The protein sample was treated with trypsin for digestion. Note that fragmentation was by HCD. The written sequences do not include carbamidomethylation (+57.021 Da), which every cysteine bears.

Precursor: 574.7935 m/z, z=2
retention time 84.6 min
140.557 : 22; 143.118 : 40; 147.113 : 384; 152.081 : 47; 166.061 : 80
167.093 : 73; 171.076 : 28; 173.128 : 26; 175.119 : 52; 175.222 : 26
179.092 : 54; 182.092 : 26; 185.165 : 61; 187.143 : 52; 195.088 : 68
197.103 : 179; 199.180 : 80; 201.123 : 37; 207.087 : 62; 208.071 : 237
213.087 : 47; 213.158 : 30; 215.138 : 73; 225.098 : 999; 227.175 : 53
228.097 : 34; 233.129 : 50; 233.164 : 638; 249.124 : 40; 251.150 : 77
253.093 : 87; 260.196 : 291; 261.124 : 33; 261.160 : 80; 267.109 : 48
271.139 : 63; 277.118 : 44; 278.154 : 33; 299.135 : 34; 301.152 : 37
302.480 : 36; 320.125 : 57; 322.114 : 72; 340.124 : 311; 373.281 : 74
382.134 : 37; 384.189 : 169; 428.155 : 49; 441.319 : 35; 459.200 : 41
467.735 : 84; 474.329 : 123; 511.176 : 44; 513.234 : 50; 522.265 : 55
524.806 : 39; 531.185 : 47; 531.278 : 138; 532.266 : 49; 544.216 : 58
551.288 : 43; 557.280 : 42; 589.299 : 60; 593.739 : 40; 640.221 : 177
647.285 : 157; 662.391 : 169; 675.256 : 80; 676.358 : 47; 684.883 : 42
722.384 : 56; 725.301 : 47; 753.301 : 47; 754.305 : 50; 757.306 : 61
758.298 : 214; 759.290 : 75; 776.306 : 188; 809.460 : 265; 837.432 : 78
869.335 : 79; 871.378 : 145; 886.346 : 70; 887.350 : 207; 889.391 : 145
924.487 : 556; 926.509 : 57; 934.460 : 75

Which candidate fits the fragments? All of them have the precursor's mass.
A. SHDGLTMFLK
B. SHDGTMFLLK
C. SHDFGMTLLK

C
Number of matched b and y ions: 8 for A, 10 for B and 14 for C.

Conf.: 99%
Identified fragments: {"y1": 147.113, "internal TL-CO": 187.143, "a2": 197.103, "internal LL-CO": 199.180, "b2-H2O": 207.087, "internal TL": 215.138, "b2": 225.098, "internal LL": 227.175, "internal HD": 253.093, "y2": 260.196, "internal DFG": 320.125, "b3-H2O": 322.114, "b3": 340.124, "y3": 373.281, "y4": 474.329, "y9-H2O++": 522.265, "y9++": 531.278, "b5": 544.216, "y6": 662.391, "b6": 675.256, "b7-H2O": 758.298, "b7": 776.306, "y7": 809.460, "b8-H2O": 871.378, "b8": 889.391, "y8": 924.487}
Probable co-eluting peptide: FLEEDEHLD, 2+, precursor 573.75. Ions: b2 261.160, y3 384.189, y4 513.234, y6 757.306, y7 886.346